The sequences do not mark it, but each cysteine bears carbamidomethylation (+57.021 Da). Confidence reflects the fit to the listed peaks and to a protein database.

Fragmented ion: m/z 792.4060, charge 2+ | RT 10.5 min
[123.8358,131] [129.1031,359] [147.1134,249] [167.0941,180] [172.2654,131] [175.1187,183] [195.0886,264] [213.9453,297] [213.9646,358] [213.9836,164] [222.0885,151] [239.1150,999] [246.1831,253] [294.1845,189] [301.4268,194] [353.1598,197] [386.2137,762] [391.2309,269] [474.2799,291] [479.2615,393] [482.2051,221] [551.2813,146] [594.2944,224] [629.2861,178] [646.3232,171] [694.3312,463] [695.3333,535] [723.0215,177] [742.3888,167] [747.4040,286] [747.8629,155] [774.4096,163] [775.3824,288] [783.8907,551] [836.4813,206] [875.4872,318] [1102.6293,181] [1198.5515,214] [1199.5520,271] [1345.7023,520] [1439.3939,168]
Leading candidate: THNENLGTKVDEVK 90%
Mods: none | Molecular formula: C66H110N20O25 | Precursor mass error: +1.5 ppm | Cleavages seen: 6 of 13 | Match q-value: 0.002 | Species: Danio rerio | Observed mass: 1582.797 Da
Explained peaks: 147.1134: y1, 246.1831: y2, 875.4872: y8, 1102.6293: y10, 1345.7023: y12, 239.1150: b2, 353.1598: b3, 482.2051: b4, 129.1031: y1-H2O, 783.8907: p-NH3 2+

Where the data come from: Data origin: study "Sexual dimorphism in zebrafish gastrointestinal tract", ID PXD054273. Organism of origin: Danio rerio. The sample: material: gastrointestinal tract. Proteins were proteolysed with trypsin. Acquired on Q Exactive HF with HCD.